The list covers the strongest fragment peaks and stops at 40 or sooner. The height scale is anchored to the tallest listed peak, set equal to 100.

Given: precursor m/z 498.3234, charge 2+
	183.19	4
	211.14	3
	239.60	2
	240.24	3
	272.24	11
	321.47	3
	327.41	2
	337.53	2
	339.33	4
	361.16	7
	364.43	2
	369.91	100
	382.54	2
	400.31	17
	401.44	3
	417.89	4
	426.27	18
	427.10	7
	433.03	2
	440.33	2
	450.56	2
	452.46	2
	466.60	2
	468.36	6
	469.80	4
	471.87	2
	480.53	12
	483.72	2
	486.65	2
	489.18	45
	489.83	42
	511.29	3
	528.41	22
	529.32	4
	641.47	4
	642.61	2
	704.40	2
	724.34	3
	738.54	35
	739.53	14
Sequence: GSLPLKKPR, high
Formula: C45H82N14O11
Precursor error: +3.5 ppm
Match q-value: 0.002
Observed mass: 994.632 Da
Matched peaks: 272.24: y2 +PR, 400.31: y3 +K, 528.41: y4 +K, 641.47: y5 +L, 738.54: y6 +P, 369.91: y6^2, 426.27: y7^2 +L, 468.36: b5, 511.29: y4-NH3, 240.24: b3-H2O, 489.18: p-H2O^2, 401.44: y3 M+1, 529.32: y4 M+1, 739.53: y6 M+1

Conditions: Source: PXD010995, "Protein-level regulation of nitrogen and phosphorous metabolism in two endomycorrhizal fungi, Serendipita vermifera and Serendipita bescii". Organism(s): Serendipita vermifera MAFF 305830. Sample details: method: 2D LC-MS/MS, LTQ Orbitrap. Protein digestion was performed with trypsin. Low-resolution MS/MS; allow 0.5 m/z on fragment masses.